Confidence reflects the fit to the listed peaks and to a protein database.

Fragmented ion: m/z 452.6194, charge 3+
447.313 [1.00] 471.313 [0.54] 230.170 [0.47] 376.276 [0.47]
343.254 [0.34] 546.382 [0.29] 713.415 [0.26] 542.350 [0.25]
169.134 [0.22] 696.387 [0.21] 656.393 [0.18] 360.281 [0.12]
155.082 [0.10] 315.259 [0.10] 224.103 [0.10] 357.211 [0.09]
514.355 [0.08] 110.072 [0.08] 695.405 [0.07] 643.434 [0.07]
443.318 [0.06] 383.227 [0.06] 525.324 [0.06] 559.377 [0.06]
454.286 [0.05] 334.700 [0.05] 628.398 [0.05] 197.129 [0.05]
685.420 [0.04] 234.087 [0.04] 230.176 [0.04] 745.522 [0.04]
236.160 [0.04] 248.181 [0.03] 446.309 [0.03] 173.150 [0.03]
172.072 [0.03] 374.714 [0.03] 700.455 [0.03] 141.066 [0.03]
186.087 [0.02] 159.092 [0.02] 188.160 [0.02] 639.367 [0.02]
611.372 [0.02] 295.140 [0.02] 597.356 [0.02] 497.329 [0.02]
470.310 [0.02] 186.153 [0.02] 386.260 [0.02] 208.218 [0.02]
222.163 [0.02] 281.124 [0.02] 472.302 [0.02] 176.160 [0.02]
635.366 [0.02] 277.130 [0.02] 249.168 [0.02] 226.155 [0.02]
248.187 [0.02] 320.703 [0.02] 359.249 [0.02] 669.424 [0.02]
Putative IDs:
#1 (tmt)-LQANGPVAK(tmt) (confidence 99%)
Modifications: a TMT 6/10/11-plex tag on the N-terminus and a TMT 6/10/11-plex tag on K9; Molecular formula: C55[13C]8H108N14[15N]2O16; Protein match: Nucleolar and coiled-body phosphoprotein 1 (NOLC1, Q14978); Position in protein: 68-76; Organism: Homo sapiens; Observed mass: 1354.836 Da; Residues whose order the peaks leave open: none
Fragment annotation: 155.08 internal GP, 169.13 internal PV-CO, 172.07 internal NG, 186.09 internal AN, 197.13 internal PV, 230.17 tag ion, 315.26 a1+, 343.25 b1+, 359.25 y1-NH3+, 376.28 y1+, 443.32 a2+, 447.31 y2+, 454.29 b2-NH3+, 471.31 b2+, 514.36 a3+, 525.32 b3-NH3+, 542.35 b3+, 546.38 y3+, 628.40 a4+, 639.37 b4-NH3+, 643.43 y4+, 656.39 b4+, 685.42 a5+, 695.41 b5-H2O+, 696.39 b5-NH3+, 700.46 y5+, 713.42 b5+

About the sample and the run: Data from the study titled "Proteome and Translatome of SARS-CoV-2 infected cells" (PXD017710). Sample species: Homo sapiens. Conditions of this sample: run type: fraction series; material: cells; fraction: 6. Peptides were produced with trypsin as the protease. How were the spectra acquired? On Q Exactive HF, using HCD.